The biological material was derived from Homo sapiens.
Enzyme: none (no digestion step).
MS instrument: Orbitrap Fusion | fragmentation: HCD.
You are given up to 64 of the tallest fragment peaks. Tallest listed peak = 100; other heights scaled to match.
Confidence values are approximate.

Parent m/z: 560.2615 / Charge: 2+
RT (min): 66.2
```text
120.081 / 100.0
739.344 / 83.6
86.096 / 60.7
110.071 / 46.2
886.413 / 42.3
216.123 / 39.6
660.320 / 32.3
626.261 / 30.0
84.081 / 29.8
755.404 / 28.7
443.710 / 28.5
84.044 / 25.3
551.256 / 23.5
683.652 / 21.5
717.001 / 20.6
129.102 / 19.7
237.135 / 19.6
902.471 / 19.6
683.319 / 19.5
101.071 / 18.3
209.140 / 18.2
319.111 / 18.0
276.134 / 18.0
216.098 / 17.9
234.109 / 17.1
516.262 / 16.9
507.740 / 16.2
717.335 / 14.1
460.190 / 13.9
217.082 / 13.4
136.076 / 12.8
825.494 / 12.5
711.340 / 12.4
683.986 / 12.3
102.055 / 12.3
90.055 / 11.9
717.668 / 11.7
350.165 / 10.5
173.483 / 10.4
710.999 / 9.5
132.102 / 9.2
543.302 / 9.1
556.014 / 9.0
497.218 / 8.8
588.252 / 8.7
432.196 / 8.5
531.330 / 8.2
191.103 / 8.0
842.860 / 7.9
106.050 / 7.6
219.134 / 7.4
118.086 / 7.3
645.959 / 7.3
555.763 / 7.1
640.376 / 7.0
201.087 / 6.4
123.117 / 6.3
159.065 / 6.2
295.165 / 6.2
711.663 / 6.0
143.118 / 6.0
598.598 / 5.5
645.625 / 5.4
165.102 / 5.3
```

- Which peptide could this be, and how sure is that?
  HVMEELFQS [high]

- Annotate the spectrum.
  - imm. E-H2O, 84.044
- imm. L/I, 86.096
- imm. Q, 101.071
- imm. E, 102.055
- y1, 106.050
- imm. H, 110.071
- imm. F, 120.081
- a2, 209.140
- y2-H2O, 216.098
- y2-NH3, 217.082
- y2, 234.109
- b2, 237.135
- internal-FQ, 276.134
- b3-H2O, 350.165
- b7(2+), 443.710
- b4, 497.218
- b8(2+), 507.740
- p-H2O(2+), 551.256
- b5, 626.261
- b6, 739.344
- b7, 886.413